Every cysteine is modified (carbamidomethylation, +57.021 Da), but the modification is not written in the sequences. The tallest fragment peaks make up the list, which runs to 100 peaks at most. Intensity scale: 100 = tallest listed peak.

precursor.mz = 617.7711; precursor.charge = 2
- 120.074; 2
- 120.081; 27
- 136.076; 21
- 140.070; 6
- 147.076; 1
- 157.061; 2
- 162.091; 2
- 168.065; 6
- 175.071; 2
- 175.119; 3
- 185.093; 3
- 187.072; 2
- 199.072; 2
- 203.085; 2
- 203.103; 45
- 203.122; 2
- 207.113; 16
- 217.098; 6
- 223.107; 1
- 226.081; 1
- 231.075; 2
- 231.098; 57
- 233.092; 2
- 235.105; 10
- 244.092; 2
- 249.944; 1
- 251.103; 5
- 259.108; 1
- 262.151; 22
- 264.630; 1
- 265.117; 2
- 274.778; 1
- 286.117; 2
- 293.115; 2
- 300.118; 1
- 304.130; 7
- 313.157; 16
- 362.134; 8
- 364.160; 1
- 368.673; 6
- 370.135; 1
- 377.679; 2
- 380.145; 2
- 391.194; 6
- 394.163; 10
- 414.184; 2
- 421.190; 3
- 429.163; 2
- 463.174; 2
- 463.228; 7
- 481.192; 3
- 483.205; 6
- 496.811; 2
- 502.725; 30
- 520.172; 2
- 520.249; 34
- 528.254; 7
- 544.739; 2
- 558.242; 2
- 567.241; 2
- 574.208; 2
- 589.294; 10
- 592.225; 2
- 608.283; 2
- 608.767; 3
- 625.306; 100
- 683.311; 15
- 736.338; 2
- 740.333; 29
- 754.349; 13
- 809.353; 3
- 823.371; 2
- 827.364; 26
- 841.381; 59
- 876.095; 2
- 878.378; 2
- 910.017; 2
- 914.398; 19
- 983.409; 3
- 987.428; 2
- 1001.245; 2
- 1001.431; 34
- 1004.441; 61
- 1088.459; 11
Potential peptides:
- TEYSEPHESR, probability 0.99
PTMs: none; Monoisotopic mass: 1233.5262 Da; Precursor mass error: +1.2 ppm; Explained intensity: 60%; Cleavages seen: 9 of 9; Source protein: Myocyte-specific enhancer factor 2B (MEF2B, Q02080); Organism: Homo sapiens
Assigned peaks:
625.306  y5
1004.441  y8
841.381  y7
231.098  b2
203.103  a2
502.725  y8++
262.151  y2
136.076  immonium Y
313.157  y5++
754.349  y6
394.163  b3
362.134  internal EYS-H2O
528.254  y4
368.673  y6-H2O++
391.194  y3
251.103  internal YS
608.767  precursor-H2O++
175.119  y1
421.190  y7++
481.192  b4
592.225  b5-H2O
558.242  y9-H2O++
380.145  internal EYS
608.283  y5-NH3
736.338  y6-H2O
823.371  y7-H2O
567.241  y9++
293.115  internal EY
377.679  y6++
265.117  internal EY-CO
233.092  internal YS-H2O
364.160  internal EPH
223.107  internal YS-CO

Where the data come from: Biological source: Homo sapiens. Fragmentation type: HCD.